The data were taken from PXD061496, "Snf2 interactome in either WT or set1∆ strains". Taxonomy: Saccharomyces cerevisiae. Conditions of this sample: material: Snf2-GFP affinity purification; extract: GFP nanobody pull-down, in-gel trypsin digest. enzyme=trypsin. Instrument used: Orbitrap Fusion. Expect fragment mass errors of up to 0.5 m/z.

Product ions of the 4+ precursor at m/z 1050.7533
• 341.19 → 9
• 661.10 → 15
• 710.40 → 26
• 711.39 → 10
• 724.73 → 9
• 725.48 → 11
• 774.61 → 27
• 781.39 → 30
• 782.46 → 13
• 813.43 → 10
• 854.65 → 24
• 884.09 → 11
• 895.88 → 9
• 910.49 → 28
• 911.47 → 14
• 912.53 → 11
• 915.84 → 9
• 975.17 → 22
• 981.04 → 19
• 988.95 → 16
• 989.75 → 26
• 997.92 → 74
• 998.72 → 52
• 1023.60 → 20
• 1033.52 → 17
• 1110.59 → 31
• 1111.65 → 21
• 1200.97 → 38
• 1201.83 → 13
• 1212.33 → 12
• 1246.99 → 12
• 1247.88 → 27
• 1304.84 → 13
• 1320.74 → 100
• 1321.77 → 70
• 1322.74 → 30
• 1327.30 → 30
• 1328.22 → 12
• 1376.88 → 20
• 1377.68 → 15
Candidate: NPFNKPN(+0.98)IETGENHN(+0.98)GQSISNENDVKPISIEAPQFYR - 15%; or NPFN(+0.98)KPNIETGENHN(+0.98)GQSISNENDVKPISIEAPQFYR - 10%; or NPFNKPNIETGENHN(+0.98)GQSISNEN(+0.98)DVKPISIEAPQFYR - 5%; or NPFNKPNIETGENHN(+0.98)GQSISN(+0.98)ENDVKPISIEAPQFYR - 5%; or none of these - 65%
Same sequence; the site is what is uncertain.
Fragment ions, assuming the first:
- y5, 710.40
- y6, 781.39
- y7, 910.49
- y8, 1023.60
- y9, 1110.59
- y11, 1320.74
- y13++, 774.61
- y22++, 1246.99
- y24+++, 915.84
- y32+++, 1200.97
- b7, 813.43
- b24++, 1327.30
- b25++, 1376.88
- b3-H2O, 341.19
- y11++ or b18+++, 661.10
- y5 iso1, 711.39
- y6 iso1, 782.46
- y7 iso1, 911.47
- y9 iso1, 1111.65
- y11 iso1, 1321.77